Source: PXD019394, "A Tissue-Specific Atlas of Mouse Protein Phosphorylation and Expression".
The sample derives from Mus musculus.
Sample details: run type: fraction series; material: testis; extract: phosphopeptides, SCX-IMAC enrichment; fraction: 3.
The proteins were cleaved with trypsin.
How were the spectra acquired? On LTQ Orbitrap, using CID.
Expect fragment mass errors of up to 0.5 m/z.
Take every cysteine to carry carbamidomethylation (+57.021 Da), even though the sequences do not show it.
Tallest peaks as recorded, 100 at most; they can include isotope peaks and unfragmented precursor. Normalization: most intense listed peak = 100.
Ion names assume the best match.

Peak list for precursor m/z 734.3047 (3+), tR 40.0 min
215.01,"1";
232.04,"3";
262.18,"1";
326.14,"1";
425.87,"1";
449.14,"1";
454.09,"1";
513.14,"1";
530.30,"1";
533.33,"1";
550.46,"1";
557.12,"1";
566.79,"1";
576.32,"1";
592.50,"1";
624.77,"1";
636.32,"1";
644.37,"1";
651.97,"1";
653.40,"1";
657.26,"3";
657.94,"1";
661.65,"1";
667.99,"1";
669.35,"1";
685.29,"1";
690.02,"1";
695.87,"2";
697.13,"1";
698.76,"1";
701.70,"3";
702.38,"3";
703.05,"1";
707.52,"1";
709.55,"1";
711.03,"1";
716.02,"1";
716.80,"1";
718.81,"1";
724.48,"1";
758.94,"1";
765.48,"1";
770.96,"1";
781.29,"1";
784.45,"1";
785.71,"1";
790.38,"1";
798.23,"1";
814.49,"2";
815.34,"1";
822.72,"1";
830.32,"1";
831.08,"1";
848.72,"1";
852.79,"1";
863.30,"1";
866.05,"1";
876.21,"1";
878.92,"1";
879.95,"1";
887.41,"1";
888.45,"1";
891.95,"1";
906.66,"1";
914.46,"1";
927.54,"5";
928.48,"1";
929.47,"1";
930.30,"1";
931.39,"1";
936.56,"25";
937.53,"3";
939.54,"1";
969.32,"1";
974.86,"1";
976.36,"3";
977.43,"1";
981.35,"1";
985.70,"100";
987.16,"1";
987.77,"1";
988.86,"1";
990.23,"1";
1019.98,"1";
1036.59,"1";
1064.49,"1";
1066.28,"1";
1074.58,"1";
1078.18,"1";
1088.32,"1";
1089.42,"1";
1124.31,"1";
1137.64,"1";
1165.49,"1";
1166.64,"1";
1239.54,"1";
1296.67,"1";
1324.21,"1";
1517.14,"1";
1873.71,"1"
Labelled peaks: none made
Peptide: unassigned
Precursor neutral mass: 2199.892 Da